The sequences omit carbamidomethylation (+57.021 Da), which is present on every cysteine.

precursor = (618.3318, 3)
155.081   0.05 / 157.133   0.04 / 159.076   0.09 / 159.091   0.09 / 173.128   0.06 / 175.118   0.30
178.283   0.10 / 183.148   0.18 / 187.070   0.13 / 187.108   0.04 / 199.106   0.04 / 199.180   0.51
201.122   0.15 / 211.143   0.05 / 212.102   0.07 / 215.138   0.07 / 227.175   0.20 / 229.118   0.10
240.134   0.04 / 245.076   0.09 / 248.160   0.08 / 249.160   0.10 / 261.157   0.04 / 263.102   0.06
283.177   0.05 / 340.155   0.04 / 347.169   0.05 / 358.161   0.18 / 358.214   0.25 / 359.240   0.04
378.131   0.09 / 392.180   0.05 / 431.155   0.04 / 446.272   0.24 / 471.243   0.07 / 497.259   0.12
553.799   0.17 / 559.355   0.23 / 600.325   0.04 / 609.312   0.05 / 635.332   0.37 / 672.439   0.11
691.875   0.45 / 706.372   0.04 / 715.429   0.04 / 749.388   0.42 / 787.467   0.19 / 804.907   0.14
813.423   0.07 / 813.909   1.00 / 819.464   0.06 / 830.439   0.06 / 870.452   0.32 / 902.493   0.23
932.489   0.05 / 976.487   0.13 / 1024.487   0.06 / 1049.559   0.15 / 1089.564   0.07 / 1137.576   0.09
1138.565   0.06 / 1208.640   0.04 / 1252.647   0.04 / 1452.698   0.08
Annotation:
  175.118 y1 +R
  347.169 y3 +GD
  358.214 y6^2 +VLR
  830.439 y7 +D
  497.259 y8^2 +Y
  553.799 y9^2 +L
  635.332 y10^2 +Y
  691.875 y11^2 +L
  749.388 y12^2 +D
  813.909 y13^2 +E
  870.452 y14^2 +L
  227.175 b2 +LL
  471.243 b4 +ED
  1138.565 b9
  813.423 y7-NH3
  976.487 y8-NH3
  1089.564 y9-NH3
  804.907 y13-H2O^2
  199.180 a2
  201.122 int(DL-CO)
  229.118 int(DL)
  245.076 int(ED)
  358.161 int(LED)
  392.180 int(DLY)
Sequences that fit:
1) LLEDLYLYDVLRGDR (99%)
PTMs: none
Formula: C84H133N21O26
Calculated mass: 1851.9731 Da
Precursor mass error: +0.3 ppm
Backbone bonds with an ion: 11 of 14
Neutral mass: 1851.974 Da
Order not shown by the fragments: V10-R12, G13-D14

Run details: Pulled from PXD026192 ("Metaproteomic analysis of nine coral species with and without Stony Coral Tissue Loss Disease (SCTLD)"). Metaproteomic survey of the coral holobiont in nine reef-building coral species sampled as apparently healthy colonies or colonies with Stony Coral Tissue Loss Disease (SCTLD), to find molecular traits of disease progression shared across species. The runs here cover six species. Recorded for this sample: organism: Meandrina meandrites; material: coral nubbin (tissue with skeleton). Protein digestion was performed with trypsin. Measured on Orbitrap Fusion Lumos.